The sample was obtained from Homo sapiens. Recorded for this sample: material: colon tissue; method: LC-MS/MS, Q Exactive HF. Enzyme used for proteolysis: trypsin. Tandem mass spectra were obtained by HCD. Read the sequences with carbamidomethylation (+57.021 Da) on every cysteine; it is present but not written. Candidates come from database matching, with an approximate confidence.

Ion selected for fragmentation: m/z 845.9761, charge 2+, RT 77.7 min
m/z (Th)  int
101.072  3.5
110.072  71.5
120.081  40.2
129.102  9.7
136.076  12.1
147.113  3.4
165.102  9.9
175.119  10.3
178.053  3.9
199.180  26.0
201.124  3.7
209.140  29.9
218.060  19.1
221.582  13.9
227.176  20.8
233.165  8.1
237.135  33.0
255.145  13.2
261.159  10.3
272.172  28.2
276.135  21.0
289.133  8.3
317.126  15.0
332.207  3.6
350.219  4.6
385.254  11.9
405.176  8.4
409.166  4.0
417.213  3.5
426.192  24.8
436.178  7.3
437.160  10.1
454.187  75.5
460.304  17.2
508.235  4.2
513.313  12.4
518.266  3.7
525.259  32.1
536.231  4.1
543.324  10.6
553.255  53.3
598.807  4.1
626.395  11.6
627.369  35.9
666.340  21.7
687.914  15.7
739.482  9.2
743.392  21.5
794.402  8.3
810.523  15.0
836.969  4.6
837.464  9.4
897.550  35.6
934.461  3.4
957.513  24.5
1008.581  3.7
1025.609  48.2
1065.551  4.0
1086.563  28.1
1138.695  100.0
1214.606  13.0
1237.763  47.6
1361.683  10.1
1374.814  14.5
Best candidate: CGVHVLQSALLQLPR, probability 99%
PTMs: only the fixed ones
Formula: C74H127N23O20S
Intensity explained: 71%
Backbone bonds with an ion: 13 of 14
Protein: Nucleolar protein 9 (NOP9, Q86U38)
Neutral mass: 1689.938 Da
Matched peaks: 101.072 -> Imm-Q | 110.072 -> Imm-H | 175.119 -> y1 | 199.180 -> internal-LL-CO | 209.140 -> internal-VH-CO | 218.060 -> b2 | 227.176 -> internal-LL | 237.135 -> internal-VH | 255.145 -> y2-NH3 | 272.172 -> y2 | 289.133 -> a3 | 317.126 -> b3 | 350.219 -> internal-HVL | 385.254 -> y3 | 426.192 -> a4 | 436.178 -> b4-H2O | 454.187 -> b4 | 513.313 -> y4 | 525.259 -> a5 | 553.255 -> b5 | 626.395 -> y5 | 666.340 -> b6 | 687.914 -> y12(2+) | 739.482 -> y6 | 794.402 -> b7 | 810.523 -> y7 | 836.969 -> parent-H2O(2+) | 837.464 -> parent-NH3(2+) | 897.550 -> y8 | 934.461 -> b9-H2O | 1008.581 -> y9-NH3 | 1025.609 -> y9 | 1065.551 -> b10 | 1138.695 -> y10 | 1237.763 -> y11 | 1374.814 -> y12